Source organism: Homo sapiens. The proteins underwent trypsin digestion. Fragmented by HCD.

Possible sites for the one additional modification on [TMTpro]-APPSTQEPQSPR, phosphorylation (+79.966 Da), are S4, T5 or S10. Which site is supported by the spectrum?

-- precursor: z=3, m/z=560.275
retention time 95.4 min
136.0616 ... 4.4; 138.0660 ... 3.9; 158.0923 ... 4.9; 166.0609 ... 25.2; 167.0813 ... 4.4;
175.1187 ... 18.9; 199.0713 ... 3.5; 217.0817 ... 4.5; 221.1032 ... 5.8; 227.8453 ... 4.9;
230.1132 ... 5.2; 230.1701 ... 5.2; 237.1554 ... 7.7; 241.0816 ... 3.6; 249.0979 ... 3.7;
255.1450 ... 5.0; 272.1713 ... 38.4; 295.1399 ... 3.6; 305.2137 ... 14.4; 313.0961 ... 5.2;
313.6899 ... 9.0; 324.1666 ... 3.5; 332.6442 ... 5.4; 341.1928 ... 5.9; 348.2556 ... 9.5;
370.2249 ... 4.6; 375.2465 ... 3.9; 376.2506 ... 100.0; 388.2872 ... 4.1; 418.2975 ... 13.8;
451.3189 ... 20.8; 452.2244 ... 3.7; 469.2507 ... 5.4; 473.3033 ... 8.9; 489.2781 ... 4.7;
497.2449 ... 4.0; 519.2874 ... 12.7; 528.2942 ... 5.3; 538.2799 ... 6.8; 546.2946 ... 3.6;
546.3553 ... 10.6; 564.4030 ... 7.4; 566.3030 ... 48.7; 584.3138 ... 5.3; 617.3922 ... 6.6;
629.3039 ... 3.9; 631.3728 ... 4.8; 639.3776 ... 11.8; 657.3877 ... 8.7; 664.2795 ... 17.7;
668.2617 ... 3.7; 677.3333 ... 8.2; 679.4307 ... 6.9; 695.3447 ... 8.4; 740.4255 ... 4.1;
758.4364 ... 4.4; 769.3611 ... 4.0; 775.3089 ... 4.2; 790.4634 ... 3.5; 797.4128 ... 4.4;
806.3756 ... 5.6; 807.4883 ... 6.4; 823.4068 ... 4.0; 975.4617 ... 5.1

The modification is assigned to S10: [TMTpro]-APPSTQEPQS[Phospho]PR. A modification at S10 accounts for y(5) 2+ at 332.6442, y(5) at 664.2795 and b(5) at 758.4364, whereas one at T5 does not. When tested against y(5) 2+ at 332.6442, b(4) at 657.3877 and y(5) at 664.2795, the placement at S10 holds and the placement at S4 does not.

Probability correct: 99%
Explained peaks: 158.0923 = y(1)-NH3 | 175.1187 = y(1) | 230.1132 = internal TQ | 255.1450 = y(2)-NH3 | 272.1713 = y(2) | 305.2137 = intact tag | 332.6442 = y(5) 2+ | 341.1928 = y(3)-H3PO4 | 348.2556 = a(1) | 376.2506 = b(1) | 469.2507 = y(4)-H3PO4 | 473.3033 = b(2) | 566.3030 = y(5)-H3PO4 | 639.3776 = b(4)-H2O | 657.3877 = b(4) | 664.2795 = y(5) | 695.3447 = y(6)-H3PO4 | 740.4255 = b(5)-H2O | 758.4364 = b(5) | 775.3089 = y(6)-H2O | 823.4068 = y(7)-H3PO4